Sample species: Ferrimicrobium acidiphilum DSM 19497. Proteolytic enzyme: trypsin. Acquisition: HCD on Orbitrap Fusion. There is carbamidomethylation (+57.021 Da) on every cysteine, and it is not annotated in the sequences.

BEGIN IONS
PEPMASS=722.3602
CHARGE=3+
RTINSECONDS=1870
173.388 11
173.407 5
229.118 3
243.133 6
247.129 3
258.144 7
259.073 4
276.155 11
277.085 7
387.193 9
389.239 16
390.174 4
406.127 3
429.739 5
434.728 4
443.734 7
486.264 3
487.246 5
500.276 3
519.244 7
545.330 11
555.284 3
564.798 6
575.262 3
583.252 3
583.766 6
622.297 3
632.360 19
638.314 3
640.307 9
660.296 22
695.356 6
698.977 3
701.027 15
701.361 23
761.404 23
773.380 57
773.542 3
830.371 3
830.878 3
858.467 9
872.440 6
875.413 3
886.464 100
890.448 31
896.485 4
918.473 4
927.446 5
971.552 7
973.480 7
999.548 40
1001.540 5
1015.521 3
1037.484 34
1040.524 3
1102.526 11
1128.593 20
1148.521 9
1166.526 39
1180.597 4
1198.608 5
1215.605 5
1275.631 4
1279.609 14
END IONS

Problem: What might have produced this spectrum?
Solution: TREGTDLLLEM(ox)EESGVIEK (almost certain)

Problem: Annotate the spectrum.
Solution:
mz,ion
276.155,y2
389.239,y3
545.330,y5
632.360,y6
761.404,y7
890.448,y8
1037.484,y9
519.244,y9 2+
1166.526,y10
583.766,y10 2+
1279.609,y11
640.307,y11 2+
660.296,b6
773.380,b7
886.464,b8
443.734,b8 2+
999.548,b9
500.276,b9 2+
1128.593,b10
564.798,b10 2+
1275.631,b11
638.314,b11 2+
258.144,y2-H2O
872.440,y8-H2O
973.480,y9-CH4SO
487.246,y9-CH4SO 2+
1102.526,y10-CH4SO
1148.521,y10-H2O
1215.605,y11-CH4SO
434.728,b8-H2O 2+
830.878,b15-NH3 2+
858.467,a8
971.552,a9
701.027,precursor-CH4SO 3+
229.118,internal DL
243.133,internal LE
259.073,internal EM(ox)-H2O
277.085,internal EM(ox)
406.127,internal EM(ox)E
701.361,precursor-CH4SO 3+ M+1

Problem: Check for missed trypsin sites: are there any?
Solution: Cleavage was missed after R2, for a total of 1.

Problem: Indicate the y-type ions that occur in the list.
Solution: y2, y3, y5, y6, y7, y8, y9, y10 and y11.

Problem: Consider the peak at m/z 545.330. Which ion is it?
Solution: The signal at m/z 545.330 corresponds to y5, namely the last 5 residues (GVIEK), charge 1+.

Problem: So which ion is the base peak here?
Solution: You are looking at b8 at m/z 886.464, which corresponds to the first 8 residues (TREGTDLL), charge 1+.